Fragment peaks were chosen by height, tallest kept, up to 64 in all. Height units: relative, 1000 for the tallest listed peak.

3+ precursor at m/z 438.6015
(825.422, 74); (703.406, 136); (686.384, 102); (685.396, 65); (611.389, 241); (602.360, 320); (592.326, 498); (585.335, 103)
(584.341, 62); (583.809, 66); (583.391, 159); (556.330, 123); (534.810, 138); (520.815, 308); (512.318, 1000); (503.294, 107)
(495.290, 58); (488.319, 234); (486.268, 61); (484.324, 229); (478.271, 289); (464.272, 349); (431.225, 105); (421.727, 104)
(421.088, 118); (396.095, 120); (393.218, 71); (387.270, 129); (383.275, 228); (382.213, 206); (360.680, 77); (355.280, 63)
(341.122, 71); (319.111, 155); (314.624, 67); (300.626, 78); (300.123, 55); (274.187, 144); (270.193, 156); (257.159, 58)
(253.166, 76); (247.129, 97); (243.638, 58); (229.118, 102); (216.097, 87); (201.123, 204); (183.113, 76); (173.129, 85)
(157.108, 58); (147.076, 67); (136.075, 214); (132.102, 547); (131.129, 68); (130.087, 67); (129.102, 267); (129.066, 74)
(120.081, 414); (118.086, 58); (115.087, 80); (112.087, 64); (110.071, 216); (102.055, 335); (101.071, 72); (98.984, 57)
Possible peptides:
* RLLEVTNTIRV - 0.99
Modifications: none
Molecular formula: C57H104N18O17
Monoisotopic mass: 1312.7827 Da
Error: -0.0 ppm
Explained intensity: 45%
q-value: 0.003
Observed mass: 1312.783 Da
Peak labels: 102.06 -> immonium E; 112.09 -> immonium R-17; 118.09 -> y1; 253.17 -> b2-17; 257.16 -> y2-17; 270.19 -> b2; 274.19 -> y2; 355.28 -> a3; 383.28 -> b3; 387.27 -> y3; 464.27 -> b8^2; 484.32 -> a4; 488.32 -> y4; 495.29 -> b4-17; 512.32 -> b4; 520.82 -> b9^2; 583.39 -> a5; 585.34 -> y5-17; 602.36 -> y5; 611.39 -> b5; 685.40 -> y6-18; 686.38 -> y6-17; 703.41 -> y6

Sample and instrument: The sample was taken from Homo sapiens. Recorded for this sample: material: kidney tumour tissue; clinical group: renal cell carcinoma; extract: HLA class I immunopeptides (W6/32 immunoprecipitation); fraction: 5. The analysis was done without digesting the sample with a protease. Mass spectrometer used: Q Exactive HF.